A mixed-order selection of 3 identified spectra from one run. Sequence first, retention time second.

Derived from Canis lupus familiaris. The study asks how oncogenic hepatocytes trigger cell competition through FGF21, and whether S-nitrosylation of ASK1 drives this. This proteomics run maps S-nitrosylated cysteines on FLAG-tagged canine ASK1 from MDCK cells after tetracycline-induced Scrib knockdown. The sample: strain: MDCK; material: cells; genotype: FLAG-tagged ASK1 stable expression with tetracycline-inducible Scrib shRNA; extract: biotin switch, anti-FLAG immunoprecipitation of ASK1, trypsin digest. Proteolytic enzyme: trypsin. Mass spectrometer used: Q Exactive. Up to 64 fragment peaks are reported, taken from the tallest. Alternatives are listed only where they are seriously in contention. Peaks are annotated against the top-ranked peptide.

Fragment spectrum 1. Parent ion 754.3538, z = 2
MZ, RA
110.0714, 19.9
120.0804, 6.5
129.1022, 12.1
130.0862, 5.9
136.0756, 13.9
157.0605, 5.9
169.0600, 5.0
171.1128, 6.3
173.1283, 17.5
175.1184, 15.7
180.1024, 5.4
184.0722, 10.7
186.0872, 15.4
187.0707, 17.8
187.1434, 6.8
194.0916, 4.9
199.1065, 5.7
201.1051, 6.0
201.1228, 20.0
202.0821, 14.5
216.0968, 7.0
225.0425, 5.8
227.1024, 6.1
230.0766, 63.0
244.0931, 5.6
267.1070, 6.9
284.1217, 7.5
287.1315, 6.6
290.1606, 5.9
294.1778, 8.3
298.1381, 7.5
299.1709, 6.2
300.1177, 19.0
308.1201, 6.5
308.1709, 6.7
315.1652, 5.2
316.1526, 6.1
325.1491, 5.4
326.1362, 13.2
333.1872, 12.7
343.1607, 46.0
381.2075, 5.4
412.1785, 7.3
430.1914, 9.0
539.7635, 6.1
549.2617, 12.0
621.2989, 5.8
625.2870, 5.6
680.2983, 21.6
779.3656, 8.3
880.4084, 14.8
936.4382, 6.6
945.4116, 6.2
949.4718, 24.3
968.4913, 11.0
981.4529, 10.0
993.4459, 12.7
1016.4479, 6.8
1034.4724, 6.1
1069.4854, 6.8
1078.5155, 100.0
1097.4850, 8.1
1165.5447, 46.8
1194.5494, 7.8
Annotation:
mz,ion
175.1184,y1
333.1872,y3
549.2617,y5
680.2983,y6
779.3656,y7
880.4084,y8
981.4529,y9
1078.5155,y10
539.7635,y10²⁺
1165.5447,y11
230.0766,b2
343.1607,b3
430.1914,b4
325.1491,b3-H2O
326.1362,b3-NH3
412.1785,b4-H2O
202.0821,a2
315.1652,a3
169.0600,EG-H2O internal
171.1128,PT-CO internal
173.1283,LS-CO internal
187.0707,EG internal
199.1065,PT internal
201.1228,LS internal
Possible identities:
- NDLSPTTVMSEGTR | 0.99
Elution time: 33.2 minutes

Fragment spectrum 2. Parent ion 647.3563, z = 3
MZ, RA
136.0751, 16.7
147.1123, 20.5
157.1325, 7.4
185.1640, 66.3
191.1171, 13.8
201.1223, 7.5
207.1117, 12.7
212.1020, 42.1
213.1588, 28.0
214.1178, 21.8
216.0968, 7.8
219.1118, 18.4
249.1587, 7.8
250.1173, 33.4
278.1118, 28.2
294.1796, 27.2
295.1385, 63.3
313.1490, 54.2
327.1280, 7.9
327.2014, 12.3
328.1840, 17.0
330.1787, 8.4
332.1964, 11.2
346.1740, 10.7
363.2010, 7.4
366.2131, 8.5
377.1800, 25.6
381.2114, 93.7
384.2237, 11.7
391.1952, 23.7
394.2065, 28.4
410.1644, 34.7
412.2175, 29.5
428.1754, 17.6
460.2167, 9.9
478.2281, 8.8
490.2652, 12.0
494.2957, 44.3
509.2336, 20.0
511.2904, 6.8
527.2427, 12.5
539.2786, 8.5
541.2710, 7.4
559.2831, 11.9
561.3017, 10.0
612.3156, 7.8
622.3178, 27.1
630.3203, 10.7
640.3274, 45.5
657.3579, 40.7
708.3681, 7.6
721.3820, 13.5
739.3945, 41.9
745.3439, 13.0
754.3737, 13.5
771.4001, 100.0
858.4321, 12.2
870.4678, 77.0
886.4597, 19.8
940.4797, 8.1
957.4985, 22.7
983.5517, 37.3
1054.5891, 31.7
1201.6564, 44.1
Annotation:
mz,ion
147.1123,y1
294.1796,y2
381.2114,y3
494.2957,y4
657.3579,y5
771.4001,y6
870.4678,y7
983.5517,y8
1054.5891,y9
1201.6564,y10
213.1588,b2
328.1840,b3
539.2786,b5
640.3274,b6
739.3945,b7
886.4597,b8
957.4985,b9
363.2010,y3-H2O
754.3737,y6-NH3
622.3178,b6-H2O
721.3820,b7-H2O
940.4797,b9-NH3
185.1640,a2
191.1171,FA-CO internal
201.1223,TV internal
212.1020,PN internal
214.1178,VN internal
216.0968,NT internal
219.1118,FA internal
250.1173,NY-CO internal
278.1118,NY internal
295.1385,PNT-H2O internal
313.1490,PNT internal
327.1280,DPN internal
327.2014,LVN internal
332.1964,FAL internal
377.1800,VNY internal
391.1952,NYI internal
412.2175,PNTV internal
428.1754,DPNT internal
478.2281,NYIS internal
490.2652,LVNY internal
559.2831,PNTVF internal
630.3203,PNTVFA internal
136.0751,imm Y
Possible identities:
- VLDPNTVFALVNYISFK | 0.99
Elution time: 94.3 minutes

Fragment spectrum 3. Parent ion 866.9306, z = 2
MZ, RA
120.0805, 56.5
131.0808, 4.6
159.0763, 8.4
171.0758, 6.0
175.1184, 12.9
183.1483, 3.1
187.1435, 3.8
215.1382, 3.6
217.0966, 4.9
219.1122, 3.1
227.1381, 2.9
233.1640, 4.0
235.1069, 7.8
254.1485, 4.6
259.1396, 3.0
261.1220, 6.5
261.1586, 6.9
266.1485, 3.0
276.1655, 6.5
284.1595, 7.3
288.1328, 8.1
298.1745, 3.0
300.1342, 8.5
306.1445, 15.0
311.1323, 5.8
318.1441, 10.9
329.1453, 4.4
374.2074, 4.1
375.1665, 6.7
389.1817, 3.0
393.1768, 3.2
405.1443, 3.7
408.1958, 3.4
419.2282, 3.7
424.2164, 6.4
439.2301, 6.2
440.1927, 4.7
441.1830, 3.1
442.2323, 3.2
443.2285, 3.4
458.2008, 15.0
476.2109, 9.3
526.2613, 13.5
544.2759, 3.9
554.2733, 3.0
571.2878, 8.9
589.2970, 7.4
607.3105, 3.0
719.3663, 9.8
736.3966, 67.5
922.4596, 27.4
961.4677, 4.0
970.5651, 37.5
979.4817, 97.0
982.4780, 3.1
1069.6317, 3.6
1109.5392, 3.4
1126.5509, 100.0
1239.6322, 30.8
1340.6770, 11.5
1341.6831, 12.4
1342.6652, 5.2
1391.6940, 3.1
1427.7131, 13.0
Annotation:
mz,ion
175.1184,y1
276.1655,y2
439.2301,y3
526.2613,y4
736.3966,y6
922.4596,y8
979.4817,y9
1126.5509,y10
1239.6322,y11
1340.6770,y12
1427.7131,y13
159.0763,b2
306.1445,b3
393.1768,b4
607.3105,b6
259.1396,y2-NH3
719.3663,y6-NH3
961.4677,y9-H2O
288.1328,b3-H2O
375.1665,b4-H2O
476.2109,b5-H2O
589.2970,b6-H2O
131.0808,a2
187.1435,TL-CO internal
215.1382,TL internal
217.0966,FS-H2O internal
219.1122,AF internal
233.1640,LF-CO internal
235.1069,FS internal
261.1586,LF internal
298.1745,PLS internal
419.2282,TLFG internal
120.0805,imm F
1341.6831,y12 isotope
Possible identities:
- SAFSTLFGGEPLSYTR | 0.99
Elution time: 66.7 minutes